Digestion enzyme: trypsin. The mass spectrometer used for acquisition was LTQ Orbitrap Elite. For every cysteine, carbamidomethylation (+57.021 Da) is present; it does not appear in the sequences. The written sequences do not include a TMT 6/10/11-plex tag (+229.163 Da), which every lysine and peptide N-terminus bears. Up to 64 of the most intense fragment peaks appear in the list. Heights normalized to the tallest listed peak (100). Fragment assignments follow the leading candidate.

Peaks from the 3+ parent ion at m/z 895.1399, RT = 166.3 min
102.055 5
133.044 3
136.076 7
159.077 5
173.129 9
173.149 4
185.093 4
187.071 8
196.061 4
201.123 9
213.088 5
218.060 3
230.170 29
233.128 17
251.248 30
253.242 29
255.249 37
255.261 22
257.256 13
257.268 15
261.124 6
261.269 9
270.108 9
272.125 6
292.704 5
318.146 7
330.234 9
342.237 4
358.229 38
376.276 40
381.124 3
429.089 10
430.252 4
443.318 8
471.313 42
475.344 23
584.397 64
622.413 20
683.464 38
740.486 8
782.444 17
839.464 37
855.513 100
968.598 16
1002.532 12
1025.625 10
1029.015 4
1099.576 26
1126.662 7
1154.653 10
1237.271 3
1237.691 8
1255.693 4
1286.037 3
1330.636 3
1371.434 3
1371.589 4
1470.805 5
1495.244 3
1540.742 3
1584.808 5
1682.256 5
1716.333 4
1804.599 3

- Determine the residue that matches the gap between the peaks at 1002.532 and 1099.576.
  It works out to 97.044, which fits proline (P) (residue mass 97.053).

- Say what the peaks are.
  102.055 imm. E, 133.044 imm. C(cam), 136.076 imm. Y, 159.077 internal-GE-CO, 173.129 internal-TV-CO, 185.093 internal-DP-CO, 187.071 internal-GE, 201.123 internal-TV, 213.088 internal-DP, 218.060 internal-GC, 230.170 intact tag, 233.128 internal-PY-CO, 261.124 internal-PY, 272.125 internal-VGD, 318.146 internal-PYG, 330.234 a1, 358.229 b1, 376.276 y1, 381.124 internal-YGC, 443.318 a2, 471.313 b2, 475.344 y2, 584.397 b3, 622.413 y3, 683.464 b4, 740.486 b5, 782.444 y4, 839.464 y5, 855.513 b6, 968.598 b7, 1002.532 y6, 1025.625 b8, 1099.576 y7, 1126.662 a9, 1154.653 b9, 1237.691 b10-H2O

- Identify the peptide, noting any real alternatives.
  {"QILVGDIGETVDDPYGCFVK": "99%"}

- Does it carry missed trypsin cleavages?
  Count: 0.